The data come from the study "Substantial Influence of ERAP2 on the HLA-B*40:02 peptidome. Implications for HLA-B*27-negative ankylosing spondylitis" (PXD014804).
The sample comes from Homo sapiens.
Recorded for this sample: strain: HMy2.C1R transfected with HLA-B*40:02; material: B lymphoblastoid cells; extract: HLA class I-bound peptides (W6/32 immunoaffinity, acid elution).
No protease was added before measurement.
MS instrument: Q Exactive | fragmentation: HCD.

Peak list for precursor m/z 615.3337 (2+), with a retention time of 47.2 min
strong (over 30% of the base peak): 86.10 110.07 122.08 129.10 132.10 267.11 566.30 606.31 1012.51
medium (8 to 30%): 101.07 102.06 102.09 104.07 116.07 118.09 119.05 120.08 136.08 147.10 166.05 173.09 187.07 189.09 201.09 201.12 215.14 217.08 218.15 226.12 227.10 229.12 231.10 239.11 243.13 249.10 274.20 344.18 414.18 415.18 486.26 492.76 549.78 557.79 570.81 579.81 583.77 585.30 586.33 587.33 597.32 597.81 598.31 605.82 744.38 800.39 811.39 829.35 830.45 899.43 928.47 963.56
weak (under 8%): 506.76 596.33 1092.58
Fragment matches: 218.15 y2 +KA; 963.56 y8; 267.11 b2 +HE; 414.18 b3 +F; 899.43 b7; 1012.51 b8 +L; 506.76 b8++; 570.81 b9++ +K; 201.12 y2-NH3; 249.10 b2-H2O; 239.11 a2; 486.26 int. EKDI; 86.10 imm. L/I; 102.06 imm. E; 110.07 imm. H; 120.08 imm. F
Possible peptides:
1. HEFEKDILKA (confidence 0.90)
Modified residues: none
Chemical formula: C56H88N14O17
Precursor error: +6.2 ppm
Bonds covered: 5 of 9
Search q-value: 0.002
From protein: Cilia- and flagella-associated protein 263 (CFAP263, Q9H0I3)
Residues: 148-157
Measured neutral mass: 1228.653 Da